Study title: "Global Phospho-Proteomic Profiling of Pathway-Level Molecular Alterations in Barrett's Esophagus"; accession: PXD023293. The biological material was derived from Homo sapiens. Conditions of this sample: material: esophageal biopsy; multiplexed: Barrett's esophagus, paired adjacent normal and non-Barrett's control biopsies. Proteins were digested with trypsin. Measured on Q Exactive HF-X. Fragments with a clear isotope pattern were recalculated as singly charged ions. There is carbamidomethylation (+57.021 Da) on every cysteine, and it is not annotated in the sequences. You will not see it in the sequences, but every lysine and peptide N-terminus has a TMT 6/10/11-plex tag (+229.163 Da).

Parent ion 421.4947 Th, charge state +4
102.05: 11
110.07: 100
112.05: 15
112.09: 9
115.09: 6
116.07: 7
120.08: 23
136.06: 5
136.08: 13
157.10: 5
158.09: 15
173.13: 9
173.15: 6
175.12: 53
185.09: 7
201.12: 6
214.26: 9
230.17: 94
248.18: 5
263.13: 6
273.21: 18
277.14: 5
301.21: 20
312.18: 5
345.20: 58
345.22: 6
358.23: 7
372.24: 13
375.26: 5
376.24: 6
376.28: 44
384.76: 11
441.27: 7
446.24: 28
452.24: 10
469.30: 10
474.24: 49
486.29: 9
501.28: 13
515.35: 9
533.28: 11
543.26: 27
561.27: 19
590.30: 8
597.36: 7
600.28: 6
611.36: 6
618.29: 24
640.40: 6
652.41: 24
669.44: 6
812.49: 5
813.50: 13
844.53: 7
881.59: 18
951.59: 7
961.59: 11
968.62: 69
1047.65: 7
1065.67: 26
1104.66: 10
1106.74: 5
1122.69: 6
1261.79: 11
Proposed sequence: DESGPSIVHRK
Probability: 0.99
Elemental formula: C67[13C]8H125N19[15N]2O22
Calculated mass: 1681.9517 Da
Precursor mass error: -1.2 ppm
Explained intensity: 65%
Fragment assignments: imm. H at 110.07, tag ion at 230.17, y6 at 968.62, b1 at 345.20, b2 at 474.24, y1 at 376.28, a2 at 446.24, b3-H2O at 543.26, y7 at 1065.67, b4 at 618.29, y3-NH3 at 652.41, b3 at 561.27, y5 at 881.59, y4++ at 384.76, a3 at 533.28, imm. E at 102.05, SI-CO internal at 173.13, y2-NH3 at 515.35, imm. R-NH3 at 112.09, a4 at 590.30, y6-NH3 at 951.59, PS internal at 185.09, y3 at 669.44, SI internal at 201.12, b4-H2O at 600.28, y4-NH3++ at 376.24, y8 at 1122.69, PS-CO internal at 157.10